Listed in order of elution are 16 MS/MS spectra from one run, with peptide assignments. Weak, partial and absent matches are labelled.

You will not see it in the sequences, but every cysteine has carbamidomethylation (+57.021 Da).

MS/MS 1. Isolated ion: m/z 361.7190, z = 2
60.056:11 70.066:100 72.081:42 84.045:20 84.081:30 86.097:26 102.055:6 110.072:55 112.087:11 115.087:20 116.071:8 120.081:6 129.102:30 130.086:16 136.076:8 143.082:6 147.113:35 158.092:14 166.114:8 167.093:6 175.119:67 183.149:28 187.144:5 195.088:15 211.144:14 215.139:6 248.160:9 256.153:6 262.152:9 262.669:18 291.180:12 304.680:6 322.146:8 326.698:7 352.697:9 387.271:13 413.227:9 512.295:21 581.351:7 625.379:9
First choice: KGVHPGK
Est. probability: 0.60
Observed mass: 721.423 Da
Matched peaks: 70.066 [imm(P)], 110.072 [imm(H)], 72.081 [imm(V)], 147.113 [y(1)+], 84.081 [imm(K-NH3)], 129.102 [y(1)-H2O+], 130.086 [y(1)-NH3+]

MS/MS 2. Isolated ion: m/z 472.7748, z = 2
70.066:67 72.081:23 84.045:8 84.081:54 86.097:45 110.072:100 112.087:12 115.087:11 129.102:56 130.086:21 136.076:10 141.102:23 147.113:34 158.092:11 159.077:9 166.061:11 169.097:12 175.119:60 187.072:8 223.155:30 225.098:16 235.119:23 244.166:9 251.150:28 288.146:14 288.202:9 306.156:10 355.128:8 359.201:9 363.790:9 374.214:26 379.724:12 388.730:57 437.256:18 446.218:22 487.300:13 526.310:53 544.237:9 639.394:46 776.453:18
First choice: APHLTHLR
Est. probability: 0.99
Modifications: none; Precursor mass error: -0.1 ppm; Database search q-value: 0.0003; Observed mass: 943.535 Da
Matched peaks: 110.072 [imm(H)], 70.066 [imm(P)], 175.119 [y(1)+], 388.730 [y(6)++], 526.310 [y(4)+], 639.394 [y(5)+], 86.097 [imm(L/I)], 223.155 [internal-HL-CO], 251.150 [internal-HL], 141.102 [a(2)+], 235.119 [internal-PH], 776.453 [y(6)+], 437.256 [y(7)++], 288.146 [b(3)-H2O+], 112.087 [imm(R-NH3)], 169.097 [b(2)+], 379.724 [y(6)-H2O++], 158.092 [y(1)-NH3+], 306.156 [b(3)+], 288.202 [y(2)+]

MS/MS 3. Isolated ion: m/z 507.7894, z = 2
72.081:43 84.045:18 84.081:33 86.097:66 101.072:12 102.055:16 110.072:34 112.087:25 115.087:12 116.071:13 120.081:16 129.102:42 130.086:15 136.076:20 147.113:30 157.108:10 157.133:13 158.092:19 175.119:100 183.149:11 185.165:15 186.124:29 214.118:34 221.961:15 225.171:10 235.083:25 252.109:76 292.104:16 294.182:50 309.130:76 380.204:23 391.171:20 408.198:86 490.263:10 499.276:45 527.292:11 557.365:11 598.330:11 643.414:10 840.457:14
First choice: RLQEALER
Est. probability: 0.60
Observed mass: 1013.564 Da
Matched peaks: 175.119 [y(1)+], 86.097 [imm(L/I)], 499.276 [precursor-NH3++], 112.087 [imm(R-NH3)], 158.092 [y(1)-NH3+], 84.045 [imm(E-H2O)], 102.055 [imm(E)], 840.457 [b(7)+], 101.072 [imm(Q)], 598.330 [b(5)+], 527.292 [b(4)+], 157.108 [y(1)-H2O+]

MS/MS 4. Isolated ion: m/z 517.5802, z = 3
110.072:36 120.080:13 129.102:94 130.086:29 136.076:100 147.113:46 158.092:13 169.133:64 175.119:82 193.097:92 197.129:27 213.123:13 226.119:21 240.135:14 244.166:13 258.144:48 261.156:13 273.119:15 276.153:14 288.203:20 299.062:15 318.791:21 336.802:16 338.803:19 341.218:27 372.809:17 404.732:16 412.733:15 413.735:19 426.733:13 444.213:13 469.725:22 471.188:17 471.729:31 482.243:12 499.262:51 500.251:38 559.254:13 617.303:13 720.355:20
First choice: GYPVYNHTEQTNK
Est. probability: 0.90
Modifications: none; Precursor mass error: +1.7 ppm; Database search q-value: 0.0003; Species: Mus musculus; Observed mass: 1549.719 Da
Matched peaks: 136.076 [imm(Y)], 129.102 [y(1)-H2O+], 193.097 [a(2)+], 147.113 [y(1)+], 110.072 [imm(H)], 130.086 [y(1)-NH3+], 720.355 [y(6)+], 261.156 [y(2)+], 559.254 [y(9)-NH3++], 617.303 [y(10)++]

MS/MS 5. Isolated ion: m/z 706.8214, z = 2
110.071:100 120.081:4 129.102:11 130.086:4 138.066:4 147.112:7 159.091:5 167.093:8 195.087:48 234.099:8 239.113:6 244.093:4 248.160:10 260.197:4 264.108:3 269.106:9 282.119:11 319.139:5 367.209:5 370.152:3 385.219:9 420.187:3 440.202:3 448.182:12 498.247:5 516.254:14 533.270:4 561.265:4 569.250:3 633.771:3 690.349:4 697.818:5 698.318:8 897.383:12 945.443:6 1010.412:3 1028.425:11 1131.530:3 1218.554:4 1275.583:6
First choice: HGSWGSGLDMHTK
Est. probability: 0.90
Modifications: none; Precursor mass error: -1.4 ppm; Observed mass: 1411.628 Da
Matched peaks: 110.071 [imm(H)], 195.087 [b(2)+], 516.254 [y(4)+], 897.383 [b(9)+], 129.102 [y(1)-H2O+], 1028.425 [b(10)+], 282.119 [b(3)+], 248.160 [y(2)+], 385.219 [y(3)+], 269.106 [internal-MH], 167.093 [a(2)+], 147.112 [y(1)+], 239.113 [internal-HT], 945.443 [y(9)+], 1275.583 [y(12)+], 159.091 [imm(W)], 367.209 [y(3)-H2O+], 498.247 [y(4)-H2O+], 697.818 [precursor-H2O++], 1218.554 [y(11)+], 130.086 [y(1)-NH3+], 1010.412 [b(10)-H2O+], 264.108 [b(3)-H2O+], 1131.530 [y(10)+], 370.152 [internal-MHT], 633.771 [b(12)++]

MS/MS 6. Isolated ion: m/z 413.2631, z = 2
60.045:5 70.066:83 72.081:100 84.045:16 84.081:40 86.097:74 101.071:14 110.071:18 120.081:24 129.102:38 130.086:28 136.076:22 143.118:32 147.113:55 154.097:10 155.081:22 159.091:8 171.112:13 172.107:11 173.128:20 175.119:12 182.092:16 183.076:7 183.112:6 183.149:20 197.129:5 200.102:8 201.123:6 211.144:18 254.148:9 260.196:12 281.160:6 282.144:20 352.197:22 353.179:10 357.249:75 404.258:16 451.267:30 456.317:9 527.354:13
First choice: QAVAVPLK
Est. probability: 0.99
Modifications: none; Precursor mass error: -0.4 ppm; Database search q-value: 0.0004; Species: Mus musculus; Observed mass: 824.512 Da
Matched peaks: 72.081 [imm(V)], 70.066 [imm(P)], 357.249 [y(3)+], 86.097 [imm(L/I)], 147.113 [y(1)+], 84.081 [imm(K-NH3)], 129.102 [y(1)-H2O+], 143.118 [internal-AV-CO], 451.267 [b(5)-H2O+], 130.086 [y(1)-NH3+], 352.197 [b(4)-H2O+], 282.144 [b(3)-NH3+], 183.149 [internal-PL-CO], 211.144 [internal-PL], 84.045 [imm(Q-NH3)], 404.258 [precursor-H2O++], 182.092 [b(2)-H2O+], 101.071 [a(1)+], 527.354 [y(5)+], 171.112 [internal-AV], 260.196 [y(2)+], 172.107 [a(2)+], 353.179 [b(4)-NH3+], 456.317 [y(4)+], 200.102 [b(2)+], 183.076 [b(2)-NH3+], 281.160 [b(3)-H2O+], 197.129 [internal-VP]

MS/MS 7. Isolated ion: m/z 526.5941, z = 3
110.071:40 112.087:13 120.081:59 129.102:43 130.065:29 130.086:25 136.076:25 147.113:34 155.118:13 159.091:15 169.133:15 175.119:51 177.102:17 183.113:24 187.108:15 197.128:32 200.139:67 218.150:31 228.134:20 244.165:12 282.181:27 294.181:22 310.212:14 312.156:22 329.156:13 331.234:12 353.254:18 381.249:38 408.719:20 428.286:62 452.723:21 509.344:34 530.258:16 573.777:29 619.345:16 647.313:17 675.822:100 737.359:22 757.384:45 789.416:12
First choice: NLGFSAGDREENIR
Est. probability: 0.90
Modifications: none; Precursor mass error: +0.7 ppm; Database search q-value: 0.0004; Observed mass: 1576.760 Da
Matched peaks: 675.822 [y(12)++], 200.139 [a(2)+], 120.081 [imm(F)], 175.119 [y(1)+], 573.777 [y(10)++], 408.719 [y(6)++], 228.134 [b(2)+], 647.313 [b(7)+], 530.258 [y(9)++], 112.087 [imm(R-NH3)], 329.156 [internal-GDR]

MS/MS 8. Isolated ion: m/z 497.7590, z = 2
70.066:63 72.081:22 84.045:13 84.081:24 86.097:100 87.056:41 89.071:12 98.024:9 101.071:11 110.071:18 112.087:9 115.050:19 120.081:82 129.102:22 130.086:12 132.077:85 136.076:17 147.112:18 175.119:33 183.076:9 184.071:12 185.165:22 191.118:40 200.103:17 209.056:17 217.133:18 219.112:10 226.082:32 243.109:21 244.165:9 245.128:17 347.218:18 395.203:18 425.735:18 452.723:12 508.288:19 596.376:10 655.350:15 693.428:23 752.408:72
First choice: NQPFLGYR
Est. probability: 0.99
Modifications: none; Precursor mass error: +0.2 ppm; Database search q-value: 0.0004; Species: Mus musculus; Observed mass: 993.503 Da
Matched peaks: 86.097 [imm(L/I)], 120.081 [imm(F)], 752.408 [y(6)+], 70.066 [imm(P)], 87.056 [a(1)+], 175.119 [y(1)+], 226.082 [b(2)-NH3+], 243.109 [b(2)+], 508.288 [y(4)+], 395.203 [y(3)+], 217.133 [internal-PF-CO], 136.076 [imm(Y)], 245.128 [internal-PF], 655.350 [y(5)+], 84.045 [imm(Q-NH3)], 101.071 [imm(Q)], 112.087 [imm(R-NH3)]

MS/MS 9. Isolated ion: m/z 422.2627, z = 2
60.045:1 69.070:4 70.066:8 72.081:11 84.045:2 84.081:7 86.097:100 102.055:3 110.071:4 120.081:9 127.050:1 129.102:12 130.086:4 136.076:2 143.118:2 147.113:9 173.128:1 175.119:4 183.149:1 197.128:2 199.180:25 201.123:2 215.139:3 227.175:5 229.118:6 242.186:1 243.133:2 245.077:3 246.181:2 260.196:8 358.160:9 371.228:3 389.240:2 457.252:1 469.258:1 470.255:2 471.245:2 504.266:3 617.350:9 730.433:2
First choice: IILDELK
Est. probability: 0.99
Modifications: none; Precursor mass error: -0.6 ppm; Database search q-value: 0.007; Species: Mus musculus; Observed mass: 842.511 Da
Matched peaks: 86.097 [imm(L/I)], 199.180 [a(2)+], 129.102 [y(1)-H2O+], 147.113 [y(1)+], 358.160 [internal-LDE], 617.350 [y(5)+], 260.196 [y(2)+], 84.081 [imm(K-NH3)], 229.118 [internal-LD], 227.175 [b(2)+], 130.086 [y(1)-NH3+], 215.139 [internal-EL-CO], 371.228 [y(3)-H2O+], 245.077 [internal-DE], 504.266 [y(4)+], 102.055 [imm(E)], 389.240 [y(3)+], 471.245 [internal-ILDE], 84.045 [imm(E-H2O)], 243.133 [internal-EL], 201.123 [internal-LD-CO], 730.433 [y(6)+], 242.186 [y(2)-H2O+]

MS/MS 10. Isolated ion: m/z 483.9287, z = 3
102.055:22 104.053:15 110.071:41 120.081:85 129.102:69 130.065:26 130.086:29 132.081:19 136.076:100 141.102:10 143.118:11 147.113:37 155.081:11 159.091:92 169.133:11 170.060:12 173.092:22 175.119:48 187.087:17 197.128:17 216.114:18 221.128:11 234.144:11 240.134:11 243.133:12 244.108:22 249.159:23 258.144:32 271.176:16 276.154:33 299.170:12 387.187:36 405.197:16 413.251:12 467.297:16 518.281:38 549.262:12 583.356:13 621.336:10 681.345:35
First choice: KVQGIGWYLEEK
Est. probability: 0.99
Modifications: none; Precursor mass error: -1.4 ppm; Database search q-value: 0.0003; Species: Mus musculus; Observed mass: 1448.764 Da
Matched peaks: 136.076 [imm(Y)], 159.091 [imm(W)], 129.102 [y(1)-H2O+], 518.281 [y(4)+], 147.113 [y(1)+], 387.187 [y(3)-H2O+], 681.345 [y(5)+], 276.154 [y(2)+], 258.144 [y(2)-H2O+], 130.086 [y(1)-NH3+], 102.055 [imm(E)], 244.108 [internal-GW], 216.114 [internal-GW-CO], 405.197 [y(3)+], 583.356 [b(6)+], 243.133 [internal-LE], 299.170 [internal-QGI], 413.251 [b(4)+]

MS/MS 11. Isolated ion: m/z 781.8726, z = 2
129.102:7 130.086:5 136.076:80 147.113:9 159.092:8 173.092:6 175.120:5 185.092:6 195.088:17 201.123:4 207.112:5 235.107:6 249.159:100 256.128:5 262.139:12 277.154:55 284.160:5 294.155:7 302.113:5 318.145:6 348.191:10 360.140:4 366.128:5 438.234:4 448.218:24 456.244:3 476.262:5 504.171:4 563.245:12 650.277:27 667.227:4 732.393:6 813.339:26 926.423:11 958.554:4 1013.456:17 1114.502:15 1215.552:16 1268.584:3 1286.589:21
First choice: LYATTSLYSDWDK
Est. probability: 0.99
Modifications: none; Precursor mass error: +0.4 ppm; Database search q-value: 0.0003; Species: Mus musculus; Observed mass: 1561.731 Da
Matched peaks: 249.159 [a(2)+], 136.076 [imm(Y)], 277.154 [b(2)+], 650.277 [y(5)+], 813.339 [y(6)+], 448.218 [y(3)+], 1286.589 [y(11)+], 1013.456 [y(8)+], 1215.552 [y(10)+], 1114.502 [y(9)+], 563.245 [y(4)+], 262.139 [y(2)+], 926.423 [y(7)+], 348.191 [b(3)+], 147.113 [y(1)+], 159.092 [imm(W)], 129.102 [y(1)-H2O+], 235.107 [internal-YA], 732.393 [b(7)-H2O+], 173.092 [internal-AT], 366.128 [internal-YSD], 130.086 [y(1)-NH3+], 302.113 [internal-DW], 207.112 [internal-YA-CO], 201.123 [internal-SL], 504.171 [internal-SDWD], 1268.584 [y(11)-H2O+]

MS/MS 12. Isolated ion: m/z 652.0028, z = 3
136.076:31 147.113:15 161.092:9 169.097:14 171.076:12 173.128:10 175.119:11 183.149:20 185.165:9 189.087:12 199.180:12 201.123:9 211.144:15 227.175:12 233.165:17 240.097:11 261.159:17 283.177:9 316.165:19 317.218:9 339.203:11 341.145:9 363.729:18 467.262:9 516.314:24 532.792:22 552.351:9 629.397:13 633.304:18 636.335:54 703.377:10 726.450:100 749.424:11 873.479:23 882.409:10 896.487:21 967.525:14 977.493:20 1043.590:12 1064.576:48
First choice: STCTINYSTSLPLAQGIK
Est. probability: 0.90
Modifications: only the fixed ones; Precursor mass error: -0.6 ppm; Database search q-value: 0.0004; Species: Mus musculus; Observed mass: 1952.987 Da
Matched peaks: 726.450 [y(7)+], 136.076 [imm(Y)], 516.314 [y(5)+], 363.729 [y(7)++], 147.113 [y(1)+], 629.397 [y(6)+], 189.087 [b(2)+], 171.076 [b(2)-H2O+], 317.218 [y(3)+], 161.092 [a(2)+], 467.262 [internal-PLAQG]

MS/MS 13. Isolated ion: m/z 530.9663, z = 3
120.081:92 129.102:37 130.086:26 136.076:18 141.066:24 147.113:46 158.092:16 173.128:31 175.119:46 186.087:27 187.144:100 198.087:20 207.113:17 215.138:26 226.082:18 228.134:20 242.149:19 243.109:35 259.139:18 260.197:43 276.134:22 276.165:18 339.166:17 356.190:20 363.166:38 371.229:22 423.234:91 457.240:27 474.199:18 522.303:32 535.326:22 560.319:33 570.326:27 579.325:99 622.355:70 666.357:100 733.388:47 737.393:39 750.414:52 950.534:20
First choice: TIQNLASIQSFQIK
Est. probability: 0.99
Modifications: none; Precursor mass error: -0.4 ppm; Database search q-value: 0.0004; Species: Mus musculus; Observed mass: 1589.877 Da
Matched peaks: 187.144 [a(2)+], 120.081 [imm(F)], 622.355 [y(5)+], 750.414 [y(6)+], 733.388 [y(6)-NH3+], 147.113 [y(1)+], 260.197 [y(2)+], 363.166 [internal-QSF], 129.102 [y(1)-H2O+], 243.109 [internal-QN], 457.240 [b(4)+], 570.326 [b(5)+], 130.086 [y(1)-NH3+], 215.138 [b(2)+], 535.326 [y(4)+], 276.134 [internal-FQ], 371.229 [y(3)-NH3+], 228.134 [internal-NL], 356.190 [internal-IQN], 950.534 [y(8)+], 242.149 [internal-IQ]

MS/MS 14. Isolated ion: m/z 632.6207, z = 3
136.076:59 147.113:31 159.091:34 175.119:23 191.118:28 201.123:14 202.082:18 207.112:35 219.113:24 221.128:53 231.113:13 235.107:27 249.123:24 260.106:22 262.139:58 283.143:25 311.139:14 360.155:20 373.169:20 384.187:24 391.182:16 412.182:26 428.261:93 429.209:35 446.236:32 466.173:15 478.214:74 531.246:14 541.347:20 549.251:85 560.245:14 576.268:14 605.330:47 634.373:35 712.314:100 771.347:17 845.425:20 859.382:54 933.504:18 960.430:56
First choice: AGSNVMQTFTFYASEDK
Est. probability: 0.99
Modifications: none; Precursor mass error: -0.2 ppm; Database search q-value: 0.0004; Observed mass: 1894.840 Da
Matched peaks: 712.314 [y(6)+], 549.251 [y(5)+], 478.214 [y(4)+], 136.076 [imm(Y)], 262.139 [y(2)+], 960.430 [y(8)+], 859.382 [y(7)+], 221.128 [internal-TF-CO], 429.209 [b(5)+], 207.112 [internal-YA-CO], 147.113 [y(1)+], 235.107 [internal-YA], 412.182 [b(5)-NH3+], 283.143 [internal-FY-CO], 249.123 [internal-TF], 260.106 [internal-MQ], 373.169 [y(3)-H2O+], 202.082 [internal-SN], 771.347 [b(8)-H2O+], 391.182 [y(3)+], 560.245 [b(6)+], 311.139 [internal-FY], 231.113 [internal-TF-H2O]

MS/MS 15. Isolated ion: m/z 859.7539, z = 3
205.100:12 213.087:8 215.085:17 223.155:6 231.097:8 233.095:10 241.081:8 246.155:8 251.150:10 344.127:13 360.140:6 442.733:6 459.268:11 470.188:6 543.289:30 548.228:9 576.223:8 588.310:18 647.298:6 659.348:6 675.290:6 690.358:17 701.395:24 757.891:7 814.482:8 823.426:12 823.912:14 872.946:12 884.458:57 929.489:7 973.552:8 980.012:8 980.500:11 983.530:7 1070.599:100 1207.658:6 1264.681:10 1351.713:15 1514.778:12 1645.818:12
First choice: MTEEQTLVMYSGHPLGLFPSSPR
Est. probability: 0.99
Modifications: none; Precursor mass error: -0.2 ppm; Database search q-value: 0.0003; Species: Mus musculus; Observed mass: 2576.240 Da
Matched peaks: 1070.599 [y(10)+], 543.289 [y(5)+], 215.085 [b(2)-H2O+], 690.358 [y(6)+], 1351.713 [y(13)+], 344.127 [b(3)-H2O+], 872.946 [y(16)++], 1514.778 [y(14)+], 205.100 [a(2)+], 1645.818 [y(15)+], 233.095 [b(2)+], 1264.681 [y(12)+], 231.097 [internal-TE], 973.552 [y(9)+], 980.012 [y(18)++], 213.087 [internal-TE-H2O], 757.891 [y(14)++], 929.489 [y(17)++], 360.140 [internal-TEE], 1207.658 [y(11)+]

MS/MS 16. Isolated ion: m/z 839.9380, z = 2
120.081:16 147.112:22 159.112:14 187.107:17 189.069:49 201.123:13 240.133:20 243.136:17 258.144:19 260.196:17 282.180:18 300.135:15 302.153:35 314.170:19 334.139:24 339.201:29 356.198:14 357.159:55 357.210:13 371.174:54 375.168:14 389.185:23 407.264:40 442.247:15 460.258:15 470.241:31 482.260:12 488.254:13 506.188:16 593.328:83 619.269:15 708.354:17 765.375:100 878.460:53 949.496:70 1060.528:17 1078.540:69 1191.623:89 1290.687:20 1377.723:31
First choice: MGISVLEALGDGEFIK
Est. probability: 0.99
Modifications: none; Precursor mass error: -2.0 ppm; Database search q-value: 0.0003; Species: Mus musculus; Observed mass: 1677.861 Da
Matched peaks: 765.375 [y(7)+], 1191.623 [y(11)+], 593.328 [y(5)+], 949.496 [y(9)+], 1078.540 [y(10)+], 371.174 [b(4)-H2O+], 878.460 [y(8)+], 189.069 [b(2)+], 407.264 [y(3)+], 302.153 [b(3)+], 470.241 [b(5)-H2O+], 1377.723 [y(13)+], 334.139 [internal-GEF], 389.185 [b(4)+], 147.112 [y(1)+], 240.133 [internal-GIS-H2O], 1290.687 [y(12)+], 314.170 [internal-LEA], 258.144 [internal-GIS], 260.196 [y(2)+], 708.354 [y(6)+], 187.107 [internal-SV], 243.136 [internal-LE], 1060.528 [y(10)-H2O+], 120.081 [imm(F)], 460.258 [a(5)+], 159.112 [internal-SV-CO], 488.254 [b(5)+], 201.123 [internal-IS], 357.210 [internal-GISV]

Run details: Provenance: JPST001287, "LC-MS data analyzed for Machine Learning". Organism(s): Mus musculus. Method study using machine learning to classify true peptide chromatographic peaks versus noise in LC-MS/MS data. Tryptic digests of a single mouse liver were analysed unlabelled for algorithm training and evaluation, and as a 1:1 mixture of light and heavy dimethyl-labelled peptides for a quantitative test. Liver homogenized in phase-transfer surfactant, reduced (TCEP), alkylated (iodoacetamide), digested with trypsin and Lys-C, StageTip C18 desalted; optional light/heavy dimethyl labelling; nanoLC (EASY-nLC 1000, C18) with Q Exactive MS/MS. Experimental condition: strain: C57BL/6; material: liver; health: healthy adult male; extract: tryptic and Lys-C peptides. Proteolytic enzyme: trypsin. The mass spectrometer used for acquisition was Q Exactive.